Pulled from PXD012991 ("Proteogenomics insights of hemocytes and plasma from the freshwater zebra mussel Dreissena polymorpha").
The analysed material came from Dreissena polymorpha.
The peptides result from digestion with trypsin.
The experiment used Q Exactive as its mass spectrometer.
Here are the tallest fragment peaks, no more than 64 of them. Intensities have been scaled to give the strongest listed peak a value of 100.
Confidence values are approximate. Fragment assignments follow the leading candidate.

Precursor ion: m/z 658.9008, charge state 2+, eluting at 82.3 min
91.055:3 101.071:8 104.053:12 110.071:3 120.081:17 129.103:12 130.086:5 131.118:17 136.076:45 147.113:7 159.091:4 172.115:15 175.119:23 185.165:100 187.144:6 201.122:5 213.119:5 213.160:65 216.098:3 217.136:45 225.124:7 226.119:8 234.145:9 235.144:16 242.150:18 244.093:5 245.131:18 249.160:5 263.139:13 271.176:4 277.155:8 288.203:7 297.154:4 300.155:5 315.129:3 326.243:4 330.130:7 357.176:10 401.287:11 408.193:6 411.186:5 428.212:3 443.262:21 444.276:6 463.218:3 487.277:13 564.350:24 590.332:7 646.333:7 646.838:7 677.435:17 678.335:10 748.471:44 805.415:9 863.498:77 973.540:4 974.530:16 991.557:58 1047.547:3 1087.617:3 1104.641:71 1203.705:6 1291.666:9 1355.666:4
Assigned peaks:
101.071  Q immonium
136.076  Y immonium
175.119  y1
185.165  a2
213.160  b2
216.098  int QD-CO
242.150  int LQ
244.093  int QD
249.160  int LY-CO
271.176  y2-NH3
277.155  int LY
288.203  y2
300.155  int DAL
315.129  int QDA
326.243  b3
357.176  int LQD
401.287  y3
428.212  int LQDA
463.218  int DALY
487.277  y8-H2O^2
564.350  y4
677.435  y5
748.471  y6
863.498  y7
973.540  y8-H2O
974.530  y8-NH3
991.557  y8
1087.617  y9-NH3
1104.641  y9
1203.705  y10
Best candidate: LVLQDALYLIR
Probability correct: 0.99
Precursor error: +0.5 ppm
Explained intensity: 67%
Bond coverage: 10 of 10
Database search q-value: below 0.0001
Source protein: BTB domain-containing protein (DPMN_001669, A0A9D4MK78)
Location: 218-228
Observed mass: 1315.787 Da
Residues the ladder does not order: none
Another precursor seems to contribute: VDDLSMMTYLSQFPQAK, 3+, precursor 658.65. Ions: y1 147.113, b3 330.130, y4 443.262, y5 590.332, y7 805.415